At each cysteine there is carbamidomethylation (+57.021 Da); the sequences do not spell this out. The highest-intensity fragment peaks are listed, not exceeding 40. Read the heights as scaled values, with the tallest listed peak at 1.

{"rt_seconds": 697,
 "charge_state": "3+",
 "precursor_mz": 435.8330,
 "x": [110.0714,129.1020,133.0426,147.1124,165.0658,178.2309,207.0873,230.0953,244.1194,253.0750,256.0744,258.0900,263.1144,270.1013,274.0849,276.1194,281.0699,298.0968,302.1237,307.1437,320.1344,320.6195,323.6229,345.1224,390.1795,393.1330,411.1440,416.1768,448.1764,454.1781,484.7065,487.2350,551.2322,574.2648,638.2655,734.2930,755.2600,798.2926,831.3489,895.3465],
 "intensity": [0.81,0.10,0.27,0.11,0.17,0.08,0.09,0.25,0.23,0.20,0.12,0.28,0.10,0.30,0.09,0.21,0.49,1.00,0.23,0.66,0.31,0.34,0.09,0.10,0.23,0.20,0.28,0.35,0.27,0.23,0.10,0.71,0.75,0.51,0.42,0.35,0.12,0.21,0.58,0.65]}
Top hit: (+42.01)-ACHPCSPM(+15.99)CK - 0.85
Molecular formula: C50H80N16O17S4
Theoretical neutral mass: 1304.4770 Da
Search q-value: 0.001
Protein match: Receptor tyrosine-protein kinase erbB-2 (ERBB2, P04626)
Labelled peaks: internal CH 298.0968 | immonium H 110.0714 | y4 551.2322 | y4-CH4SO 487.2350 | y2 307.1437 | y7 895.3465 | y7-CH4SO 831.3489 | y5-CH4SO 574.2648 | y5 638.2655 | y7-CH4SO++ 416.1768 | y6-CH4SO 734.2930 | internal CH-CO 270.1013 | internal PC 258.0900 | b3 411.1440 | immonium C(cam) 133.0426 | y7++ 448.1764 | internal PC-CO 230.0953 | y3-CH4SO 390.1795 | y4-CH4SO++ 244.1194 | y3 454.1781 | y6 798.2926 | y4++ 276.1194 | b3-H2O 393.1330 | b2-H2O 256.0744 | b6 755.2600 | y1 147.1124 | y1-H2O 129.1020 | internal PCS 345.1224 | b2 274.0849

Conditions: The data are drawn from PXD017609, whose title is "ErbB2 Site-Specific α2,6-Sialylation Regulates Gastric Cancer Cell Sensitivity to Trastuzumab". The specimen is from Homo sapiens. Experimental condition: material: ErbB2 immunoprecipitate, gel band. Cleavage enzyme: trypsin. Data were collected with HCD fragmentation on Orbitrap Fusion.